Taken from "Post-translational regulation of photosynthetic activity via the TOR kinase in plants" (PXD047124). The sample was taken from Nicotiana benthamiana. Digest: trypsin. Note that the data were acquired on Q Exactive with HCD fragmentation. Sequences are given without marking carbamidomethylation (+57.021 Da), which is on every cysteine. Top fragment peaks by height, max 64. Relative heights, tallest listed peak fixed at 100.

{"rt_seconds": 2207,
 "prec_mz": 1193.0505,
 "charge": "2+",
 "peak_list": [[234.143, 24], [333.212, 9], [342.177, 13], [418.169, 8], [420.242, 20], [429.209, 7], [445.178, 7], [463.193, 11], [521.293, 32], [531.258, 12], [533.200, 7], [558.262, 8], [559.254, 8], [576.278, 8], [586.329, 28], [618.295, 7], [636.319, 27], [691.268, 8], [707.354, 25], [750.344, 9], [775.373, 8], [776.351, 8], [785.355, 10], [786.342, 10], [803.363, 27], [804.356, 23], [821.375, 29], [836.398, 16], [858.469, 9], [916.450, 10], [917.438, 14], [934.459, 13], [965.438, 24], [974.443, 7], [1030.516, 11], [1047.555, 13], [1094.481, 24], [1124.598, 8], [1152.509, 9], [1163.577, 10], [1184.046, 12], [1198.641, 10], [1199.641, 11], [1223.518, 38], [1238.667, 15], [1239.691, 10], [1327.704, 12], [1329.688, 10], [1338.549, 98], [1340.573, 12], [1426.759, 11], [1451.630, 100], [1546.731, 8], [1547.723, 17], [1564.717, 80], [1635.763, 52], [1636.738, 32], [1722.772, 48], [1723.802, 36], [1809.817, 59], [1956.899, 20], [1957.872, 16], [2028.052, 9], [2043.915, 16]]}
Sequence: IGGNSFSSALLDEEEEADTSVSK
Est. probability: 99%
Lower-ranked matches: nothing close
Molecular formula: C99H157N25O43 | Monoisotopic mass: 2384.0867 Da | Precursor error: -0.1 ppm | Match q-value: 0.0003 | Order not fixed by the main ion series: I1-N4, S22-K23
Annotated peaks: y13 (1451.63), y12 (1338.55), y14 (1564.72), y17 (1809.82), y15 (1635.76), y16 (1722.77), y11 (1223.52), y5 (521.29), b9 (821.38), y6 (636.32), b9-H2O (803.36), y7 (707.35), y9 (965.44), y2 (234.14), y10 (1094.48), b9-NH3 (804.36), y18 (1956.90), y4 (420.24), y8 (836.40), y19 (2043.92), b10-NH3 (917.44), b10 (934.46), b4 (342.18), b11 (1047.56), precursor-H2O++ (1184.05), b11-NH3 (1030.52), b10-H2O (916.45), y3 (333.21), b8 (750.34), b6 (576.28), b6-H2O (558.26), b6-NH3 (559.25), b5 (429.21)